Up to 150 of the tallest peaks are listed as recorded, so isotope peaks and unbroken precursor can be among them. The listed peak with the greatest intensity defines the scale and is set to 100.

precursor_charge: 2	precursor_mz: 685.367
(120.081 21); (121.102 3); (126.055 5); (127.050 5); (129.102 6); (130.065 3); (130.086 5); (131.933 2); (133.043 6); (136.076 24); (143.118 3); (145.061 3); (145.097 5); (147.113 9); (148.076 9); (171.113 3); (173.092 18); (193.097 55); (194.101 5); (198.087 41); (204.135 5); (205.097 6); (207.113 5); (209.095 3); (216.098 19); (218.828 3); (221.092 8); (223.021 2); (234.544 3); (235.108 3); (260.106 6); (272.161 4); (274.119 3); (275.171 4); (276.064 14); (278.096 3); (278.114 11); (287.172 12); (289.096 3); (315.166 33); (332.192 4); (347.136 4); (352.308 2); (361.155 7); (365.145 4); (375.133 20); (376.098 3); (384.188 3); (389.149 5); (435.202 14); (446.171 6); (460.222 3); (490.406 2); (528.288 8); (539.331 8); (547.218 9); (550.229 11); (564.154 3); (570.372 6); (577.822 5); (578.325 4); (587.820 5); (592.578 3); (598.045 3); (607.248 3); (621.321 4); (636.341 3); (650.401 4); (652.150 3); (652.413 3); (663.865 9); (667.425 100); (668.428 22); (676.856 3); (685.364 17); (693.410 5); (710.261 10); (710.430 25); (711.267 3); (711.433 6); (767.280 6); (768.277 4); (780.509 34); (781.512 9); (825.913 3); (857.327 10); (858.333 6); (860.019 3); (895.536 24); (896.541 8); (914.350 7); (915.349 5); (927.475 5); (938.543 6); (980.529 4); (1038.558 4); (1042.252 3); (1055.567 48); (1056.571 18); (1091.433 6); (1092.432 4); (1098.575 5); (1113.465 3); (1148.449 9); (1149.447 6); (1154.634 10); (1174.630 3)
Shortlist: {"[Carbamyl]-TAVC[Carbamidomethyl]DIPPRGLK": "90%"}
Modifications: carbamylation on the N-terminus and carbamidomethylation on C4
Monoisotopic mass: 1368.7184 Da
Backbone bonds with an ion: 8 of 11
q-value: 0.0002
Observed mass: 1368.719 Da
Residues the ladder does not order: P8-L11
Explained peaks:
ion	m/z
y6	667.425
y9	1055.567
b2-H2O	198.087
y7	780.509
b3	315.166
y8	895.536
y6 M+1	668.428
internal VC[Carbamidomethyl]D	375.133
b2	216.098
y9 M+1	1056.571
p²⁺	685.364
internal C[Carbamidomethyl]D	276.064
a3	287.172
y10	1154.634
y1	147.113
y7 M+1	781.512
y8 M+1	896.541
y9²⁺	528.288
y5	570.372
internal VC[Carbamidomethyl]	260.106
internal AVC[Carbamidomethyl]D	446.171
C(cam) immonium	133.043
y1-H2O	129.102
y1-NH3	130.086
internal C[Carbamidomethyl]DI	389.149
y10²⁺	577.822
y6-NH3	650.401
y10²⁺ M+1	578.325
b1	145.061
internal AV-CO	143.118
internal AV	171.113
p-NH3²⁺	676.856

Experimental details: The analysed material came from Trichoplusia ni. Experimental condition: strain: High Five cells; material: purified recombinant human UBR4/KCMF1/CALM1 complex with copurified insect proteins; extract: HisTrap affinity and size-exclusion purification. Proteins were cut into peptides with trypsin. Tandem mass spectra were obtained on Orbitrap Exploris 480 by means of HCD fragmentation.